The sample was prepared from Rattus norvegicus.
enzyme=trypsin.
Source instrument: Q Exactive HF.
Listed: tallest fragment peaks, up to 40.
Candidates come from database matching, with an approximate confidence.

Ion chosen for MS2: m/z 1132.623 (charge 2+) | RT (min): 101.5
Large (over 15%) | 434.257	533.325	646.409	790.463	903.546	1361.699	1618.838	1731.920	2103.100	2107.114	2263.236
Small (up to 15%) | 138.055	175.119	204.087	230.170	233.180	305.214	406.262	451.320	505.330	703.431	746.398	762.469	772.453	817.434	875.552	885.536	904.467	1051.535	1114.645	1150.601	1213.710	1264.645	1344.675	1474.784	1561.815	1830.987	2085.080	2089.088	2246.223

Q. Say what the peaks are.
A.
175.119 → y1
305.214 → tag ion
406.262 → a1
434.257 → b1
505.330 → a2
533.325 → b2
646.409 → b3
703.431 → b4
746.398 → y6
762.469 → a5
772.453 → b5-H2O
790.463 → b5
817.434 → y7
875.552 → a6
885.536 → b6-H2O
903.546 → b6
904.467 → y8
1051.535 → y9
1114.645 → b8
1150.601 → y10
1213.710 → b9
1264.645 → y11
1344.675 → y12-NH3
1361.699 → y12
1474.784 → y13
1561.815 → y14
1618.838 → y15
1731.920 → y16
1830.987 → y17

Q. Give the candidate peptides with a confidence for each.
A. (+304.21)-EVLGSLPNVFSALC(+57.02)LNAR, probability 0.99